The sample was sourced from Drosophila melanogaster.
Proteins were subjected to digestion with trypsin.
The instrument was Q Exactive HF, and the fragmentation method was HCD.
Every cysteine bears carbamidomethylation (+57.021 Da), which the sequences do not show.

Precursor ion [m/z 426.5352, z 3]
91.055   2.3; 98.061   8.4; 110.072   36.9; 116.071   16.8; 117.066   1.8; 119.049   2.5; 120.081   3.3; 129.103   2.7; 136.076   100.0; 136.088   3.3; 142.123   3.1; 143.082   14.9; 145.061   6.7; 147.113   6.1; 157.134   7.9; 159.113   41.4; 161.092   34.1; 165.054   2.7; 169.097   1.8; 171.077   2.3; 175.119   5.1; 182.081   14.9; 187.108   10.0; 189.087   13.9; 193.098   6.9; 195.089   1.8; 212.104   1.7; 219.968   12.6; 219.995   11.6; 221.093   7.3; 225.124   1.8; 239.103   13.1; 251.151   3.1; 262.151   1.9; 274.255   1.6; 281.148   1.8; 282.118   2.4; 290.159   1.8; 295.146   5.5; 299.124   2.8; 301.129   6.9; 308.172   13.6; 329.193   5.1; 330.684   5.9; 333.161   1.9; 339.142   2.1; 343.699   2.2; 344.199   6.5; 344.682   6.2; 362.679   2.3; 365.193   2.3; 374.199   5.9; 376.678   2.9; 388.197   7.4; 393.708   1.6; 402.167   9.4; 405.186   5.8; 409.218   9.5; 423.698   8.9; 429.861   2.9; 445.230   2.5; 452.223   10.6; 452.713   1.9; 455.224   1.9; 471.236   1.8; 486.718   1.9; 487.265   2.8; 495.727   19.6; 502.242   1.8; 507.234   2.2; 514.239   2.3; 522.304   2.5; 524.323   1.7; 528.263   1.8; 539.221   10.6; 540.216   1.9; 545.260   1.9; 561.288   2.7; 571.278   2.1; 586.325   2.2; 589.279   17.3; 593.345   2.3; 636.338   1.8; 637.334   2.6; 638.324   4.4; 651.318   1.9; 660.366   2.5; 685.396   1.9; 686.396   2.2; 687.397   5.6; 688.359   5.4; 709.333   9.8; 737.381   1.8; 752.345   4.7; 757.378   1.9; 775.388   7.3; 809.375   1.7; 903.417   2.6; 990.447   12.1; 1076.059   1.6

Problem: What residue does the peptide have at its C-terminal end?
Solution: Tyrosine, symbol Y.

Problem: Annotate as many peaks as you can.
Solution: 182.081 [y1], 239.103 [y2], 402.167 [y3], 539.221 [y4], 709.333 [y6], 423.698 [y7++], 903.417 [y8], 990.447 [y9], 495.727 [y9++], 545.260 [y10++], 189.087 [b2], 221.093 [y2-H2O], 486.718 [y9-H2O++], 171.077 [b2-H2O], 161.092 [a2], 117.066 [int(SG-CO)], 145.061 [int(SG)], 159.113 [int(SV-CO)], 169.097 [int(SV-H2O)], 187.108 [int(SV)], 195.089 [int(GH)], 251.151 [int(IH)], 282.118 [int(SGH)], 301.129 [int(HY)], 308.172 [int(HGI)], 339.142 [int(SGHG)], 365.193 [int(GHGI)], 445.230 [int(HGIH)], 471.236 [int(GIHY)], 110.072 [imm(H)], 136.076 [imm(Y)]

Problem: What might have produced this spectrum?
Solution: TSVSGHGIHYGY (confidence 0.99)

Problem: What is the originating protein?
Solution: Uncharacterized protein, isoform E (CG15055, B7Z103), residues 248 to 259 (shared; other genes: 1).